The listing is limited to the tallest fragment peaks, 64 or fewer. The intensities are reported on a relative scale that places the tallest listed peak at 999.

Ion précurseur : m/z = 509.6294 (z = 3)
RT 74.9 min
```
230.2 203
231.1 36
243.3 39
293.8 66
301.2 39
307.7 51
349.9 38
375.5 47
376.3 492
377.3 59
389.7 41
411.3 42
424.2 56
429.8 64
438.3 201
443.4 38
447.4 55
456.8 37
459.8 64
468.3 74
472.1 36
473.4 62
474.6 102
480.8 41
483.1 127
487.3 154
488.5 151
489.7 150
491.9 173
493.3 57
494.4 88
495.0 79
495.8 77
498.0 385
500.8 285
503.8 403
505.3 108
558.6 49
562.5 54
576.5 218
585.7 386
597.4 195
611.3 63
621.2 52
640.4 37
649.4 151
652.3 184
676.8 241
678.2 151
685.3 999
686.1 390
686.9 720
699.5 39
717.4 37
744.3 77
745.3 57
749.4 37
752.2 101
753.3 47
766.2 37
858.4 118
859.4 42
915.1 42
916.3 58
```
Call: [TMT6plex]-VREFNFEK[TMT6plex] (confidence 99%)
Mods: a TMT 6/10/11-plex tag on the N-terminus and a TMT 6/10/11-plex tag on K8
Elemental formula: C65[13C]8H113N15[15N]2O18
Matched intensity: 23%
Protein: General transcription factor II-I (GTF2I, P78347)
Species: Homo sapiens
Precursor neutral mass: 1525.866 Da
Residues the ladder does not order: V1-N5
Peak annotations: 376.3 = y1 +K[TMT6plex]; 505.3 = y2 +E; 652.3 = y3 +F; 438.3 = b5(2+); 576.5 = b7(2+) +FE; 487.3 = y2-H2O; 597.4 = b3-NH3; 301.2 = a1; 503.8 = precursor-H2O(3+); 377.3 = y1 iso1

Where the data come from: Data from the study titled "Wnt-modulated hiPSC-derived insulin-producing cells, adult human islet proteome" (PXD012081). Species: Homo sapiens. Sample details: run type: fraction series; material: hiPSC-derived pancreatic endocrine cells and adult pancreatic islets (mixed in TMT pool); extract: basic pH reversed-phase peptide fraction. The sample was digested using trypsin. Fragment spectra were generated by CID and measured on Orbitrap Fusion. Expect fragment mass errors of up to 0.5 m/z.